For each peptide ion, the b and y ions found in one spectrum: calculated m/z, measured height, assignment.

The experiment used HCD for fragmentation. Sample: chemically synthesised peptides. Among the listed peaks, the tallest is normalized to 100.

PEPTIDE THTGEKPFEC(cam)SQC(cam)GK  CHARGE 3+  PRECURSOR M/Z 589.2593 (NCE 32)
147.113	7	y1+
204.134	9	y2+
239.114	100	b2+
340.162	12	b3+
364.165	12	y3+
370.147	2	y6++
376.190	3	b7++
397.183	1	b4+
449.725	2	b8++
492.223	3	y4+
514.246	4	b9++
526.226	5	b5+
556.729	15	y9++
579.255	11	y5+
620.776	10	y10++
637.777	2	b11++
654.321	5	b6+
701.806	2	b12++
713.808	23	y12++
739.286	19	y6+
764.332	84	y13++
868.329	14	y7+
1015.397	9	y8+
1112.450	33	y9+

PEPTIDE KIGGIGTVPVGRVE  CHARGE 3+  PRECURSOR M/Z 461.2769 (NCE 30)
148.060	2	y1+
242.186	1	b2+
247.129	1	y2+
299.208	1	b3+
314.195	2	b7++
328.690	94	y6++
356.229	1	b4+
363.729	1	b8++
378.224	1	y7++
412.255	1	b9++
460.251	35	y4+
469.313	5	b5+
526.335	7	b6+
559.320	30	y5+
627.382	33	b7+
656.373	100	y6+
726.451	16	b8+
755.441	1	y7+

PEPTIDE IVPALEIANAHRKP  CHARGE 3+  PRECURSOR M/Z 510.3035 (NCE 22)
116.071	1	y1+
213.160	21	b2+
244.166	1	y2+
269.166	1	y4++
310.213	1	b3+
397.225	1	y7++
400.267	1	y3+
453.767	1	y8++
518.288	1	y9++
537.326	1	y4+
574.830	2	y10++
610.349	3	y11++
658.875	100	y12++
708.410	1	y13++
722.406	1	y6+
793.443	1	y7+

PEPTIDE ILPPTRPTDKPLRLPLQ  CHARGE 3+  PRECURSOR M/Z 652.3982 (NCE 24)
147.076	4	y1+
227.175	16	b2+
260.160	1	y2+
324.228	1	b3+
357.213	1	y3+
418.771	3	y7++
482.819	2	y8++
739.482	1	y6+
767.957	1	y13++
799.991	1	b14++
816.483	15	y14++
836.535	3	y7+
865.010	100	y15++
905.059	2	b16++
921.552	1	y16++
964.630	2	y8+
991.557	1	b9+
1119.652	1	b10+